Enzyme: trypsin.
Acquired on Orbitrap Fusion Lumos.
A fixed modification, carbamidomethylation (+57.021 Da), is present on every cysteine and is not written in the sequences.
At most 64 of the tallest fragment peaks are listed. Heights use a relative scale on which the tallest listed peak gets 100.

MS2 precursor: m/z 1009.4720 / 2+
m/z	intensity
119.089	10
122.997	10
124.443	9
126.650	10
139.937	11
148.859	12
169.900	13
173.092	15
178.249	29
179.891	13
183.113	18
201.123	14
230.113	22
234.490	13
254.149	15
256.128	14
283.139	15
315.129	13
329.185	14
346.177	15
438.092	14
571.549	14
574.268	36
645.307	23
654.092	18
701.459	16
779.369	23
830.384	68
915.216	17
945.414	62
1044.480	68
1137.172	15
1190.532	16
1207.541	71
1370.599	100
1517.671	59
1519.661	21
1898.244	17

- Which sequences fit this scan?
  VTATQFYYVDNAAGNNNR
Certainty: 0.99

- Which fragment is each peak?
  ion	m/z
y12	1370.599
y11	1207.541
y8	830.384
y10	1044.480
y9	945.414
y13	1517.671
y5	574.268
y6	645.307
internal-TQ	230.113
b2-H2O	183.113
b3-H2O	254.149
internal-TA	173.092
b2	201.123

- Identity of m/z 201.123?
  Peak at m/z 201.123, assigned b2: the first 2 residues (VT), charge 1+.

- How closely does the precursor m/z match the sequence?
  Error +0.2 ppm vs. calculated m/z 1009.4718.